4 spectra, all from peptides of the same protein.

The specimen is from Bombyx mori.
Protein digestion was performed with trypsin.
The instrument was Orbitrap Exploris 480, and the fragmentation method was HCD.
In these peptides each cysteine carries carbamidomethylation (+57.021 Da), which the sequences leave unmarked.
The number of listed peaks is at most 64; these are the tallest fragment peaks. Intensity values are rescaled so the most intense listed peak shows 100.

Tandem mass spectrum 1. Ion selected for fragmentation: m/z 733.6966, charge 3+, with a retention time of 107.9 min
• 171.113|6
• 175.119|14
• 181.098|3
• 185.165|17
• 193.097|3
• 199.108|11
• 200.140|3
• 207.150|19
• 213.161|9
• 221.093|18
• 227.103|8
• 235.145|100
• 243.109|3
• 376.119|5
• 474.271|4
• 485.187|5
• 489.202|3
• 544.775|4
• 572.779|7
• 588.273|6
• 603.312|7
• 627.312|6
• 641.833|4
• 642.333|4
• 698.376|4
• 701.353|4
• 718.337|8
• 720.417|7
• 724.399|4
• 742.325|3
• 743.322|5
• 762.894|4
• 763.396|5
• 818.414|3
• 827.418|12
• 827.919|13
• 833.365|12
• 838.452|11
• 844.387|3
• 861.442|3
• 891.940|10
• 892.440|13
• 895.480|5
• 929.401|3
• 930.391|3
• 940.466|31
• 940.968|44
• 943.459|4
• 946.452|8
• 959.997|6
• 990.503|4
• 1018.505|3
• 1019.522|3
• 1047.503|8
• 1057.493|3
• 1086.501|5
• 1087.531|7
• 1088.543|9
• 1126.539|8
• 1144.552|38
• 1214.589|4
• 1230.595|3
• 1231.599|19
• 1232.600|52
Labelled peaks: y1 +R = 175.119 | y5 = 720.417 | y10^2 = 641.833 | y11^2 +I = 698.376 | y12^2 +E = 762.894 | y13^2 +E = 827.418 | y14^2 +E = 891.940 | y15^2 +P = 940.466 | y15^3 = 627.312 | y17^2 +GV = 1018.505 | b2 +YG = 221.093 | y6-NH3 = 818.414 | y8-NH3 = 990.503 | a2 = 193.097 | y10^2 isotope = 642.333 | y12^2 isotope = 763.396 | y13^2 isotope = 827.919 | y14^2 isotope = 892.440 | y15^2 isotope = 940.968
Rank 1: YGVPEEEIFQTADLFERR
P(correct): 0.99

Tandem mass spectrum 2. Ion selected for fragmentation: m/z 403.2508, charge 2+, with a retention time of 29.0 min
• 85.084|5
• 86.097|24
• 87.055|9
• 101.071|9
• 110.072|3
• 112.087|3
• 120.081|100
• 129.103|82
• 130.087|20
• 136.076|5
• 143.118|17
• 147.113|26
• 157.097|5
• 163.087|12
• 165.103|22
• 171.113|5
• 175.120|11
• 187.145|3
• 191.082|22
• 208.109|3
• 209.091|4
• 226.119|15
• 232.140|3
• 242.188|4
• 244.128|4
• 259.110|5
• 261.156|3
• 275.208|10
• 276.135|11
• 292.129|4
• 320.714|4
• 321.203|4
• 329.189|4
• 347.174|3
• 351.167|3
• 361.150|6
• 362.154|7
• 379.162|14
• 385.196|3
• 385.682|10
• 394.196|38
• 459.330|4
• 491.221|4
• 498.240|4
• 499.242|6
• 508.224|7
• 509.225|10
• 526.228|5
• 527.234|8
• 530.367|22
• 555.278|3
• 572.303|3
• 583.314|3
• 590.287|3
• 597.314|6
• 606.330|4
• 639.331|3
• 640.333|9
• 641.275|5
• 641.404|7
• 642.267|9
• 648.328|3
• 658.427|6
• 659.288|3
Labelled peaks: y1 +K = 147.113 | y2 +K = 275.208 | y4 +AI = 459.330 | y5 +A = 530.367 | y6 +Q = 658.427 | b2 +FQ = 276.135 | b3 +A = 347.174 | y1-H2O = 129.103 | y1-NH3 = 130.087 | y6-NH3 = 641.404 | y6-NH3^2 = 321.203 | b2-NH3 = 259.110 | Imm-L/I = 86.097 | Imm-Q = 101.071 | Imm-F = 120.081
Rank 1: FQAAIKK
P(correct): 0.99

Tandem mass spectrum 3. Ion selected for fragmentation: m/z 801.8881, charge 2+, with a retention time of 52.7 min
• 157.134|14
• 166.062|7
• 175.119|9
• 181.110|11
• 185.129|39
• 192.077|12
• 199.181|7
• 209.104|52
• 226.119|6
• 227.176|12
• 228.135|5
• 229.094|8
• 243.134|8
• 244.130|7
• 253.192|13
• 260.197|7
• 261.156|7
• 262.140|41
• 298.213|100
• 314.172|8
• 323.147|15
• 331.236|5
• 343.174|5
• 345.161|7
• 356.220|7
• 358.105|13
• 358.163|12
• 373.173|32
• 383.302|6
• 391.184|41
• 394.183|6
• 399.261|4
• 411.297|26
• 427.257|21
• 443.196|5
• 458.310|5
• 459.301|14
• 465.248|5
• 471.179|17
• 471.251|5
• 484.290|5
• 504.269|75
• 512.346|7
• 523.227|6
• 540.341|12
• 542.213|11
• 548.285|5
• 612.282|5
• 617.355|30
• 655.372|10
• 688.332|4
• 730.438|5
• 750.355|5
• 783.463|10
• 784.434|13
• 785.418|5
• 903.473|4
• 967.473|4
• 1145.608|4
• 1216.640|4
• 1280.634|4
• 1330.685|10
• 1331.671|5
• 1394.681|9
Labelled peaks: y2 +NK = 261.156 | y4 +GF = 465.248 | y5 +M(ox) = 612.282 | y8 +NLQ = 967.473 | y11 +AEL = 1280.634 | y12 +N = 1394.681 | b2 +AH = 209.104 | b3 +N = 323.147 | b4 +A = 394.183 | b5 +E = 523.227 | b7 +LN = 750.355 | y2-NH3 = 244.130 | y5-CH4SO = 548.285 | y8-CH4SO = 903.473 | y11-CH4SO = 1216.640 | y12-CH4SO = 1330.685 | a2 = 181.110
Rank 1: AHNAELNLQM(ox)GFNK
P(correct): 0.99

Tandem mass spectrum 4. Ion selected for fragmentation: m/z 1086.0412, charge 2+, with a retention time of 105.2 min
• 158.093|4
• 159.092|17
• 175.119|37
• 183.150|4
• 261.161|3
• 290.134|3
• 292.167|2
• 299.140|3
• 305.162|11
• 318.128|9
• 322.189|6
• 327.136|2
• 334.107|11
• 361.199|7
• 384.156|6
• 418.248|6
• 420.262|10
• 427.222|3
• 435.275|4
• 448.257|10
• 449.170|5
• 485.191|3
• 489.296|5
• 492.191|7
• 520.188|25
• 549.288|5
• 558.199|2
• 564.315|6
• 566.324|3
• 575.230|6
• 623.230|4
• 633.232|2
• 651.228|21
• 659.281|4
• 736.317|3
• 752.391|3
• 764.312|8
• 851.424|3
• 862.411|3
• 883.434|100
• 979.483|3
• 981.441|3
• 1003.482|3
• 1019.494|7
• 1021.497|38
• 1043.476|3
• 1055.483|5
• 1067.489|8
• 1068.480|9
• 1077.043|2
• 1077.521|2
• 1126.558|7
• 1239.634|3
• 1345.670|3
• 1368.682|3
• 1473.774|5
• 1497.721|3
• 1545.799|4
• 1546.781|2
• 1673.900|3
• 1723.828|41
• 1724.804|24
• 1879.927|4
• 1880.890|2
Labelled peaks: y1 +R = 175.119 | y4 +LFE = 564.315 | y7 +TAD = 851.424 | y8 +Q = 979.483 | y9 +F = 1126.558 | y10 +I = 1239.634 | y11 +E = 1368.682 | y12 +E = 1497.721 | y14 +PE = 1723.828 | y14^2 = 862.411 | y16 +GV = 1879.927 | b2 +KY = 292.167 | b4 +GV = 448.257 | y1-NH3 = 158.093 | a4 = 420.262 | prec-H2O^2 = 1077.043 | prec-NH3^2 = 1077.521 | int(PEEE) = 485.191
Rank 1: KYGVPEEEIFQTADLFER
P(correct): 0.98
Probably mixed in: YYGITVTDDNLVVIDWRK [z=2] - b2 = 327.136 | b3 = 384.156 | y3 = 489.296 | y12 = 1473.774 | y14 = 1673.900

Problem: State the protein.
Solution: Calponin-homology (CH) domain-containing protein (101738621, A0A8R2AJ40).

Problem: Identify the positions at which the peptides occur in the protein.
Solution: FQAAIKK (70-76), KYGVPEEEIFQTADLFER (76-93), YGVPEEEIFQTADLFERR (77-94), AHNAELNLQMGFNK (140-153).

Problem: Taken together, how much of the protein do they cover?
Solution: 39 of 169 residues covered (23%).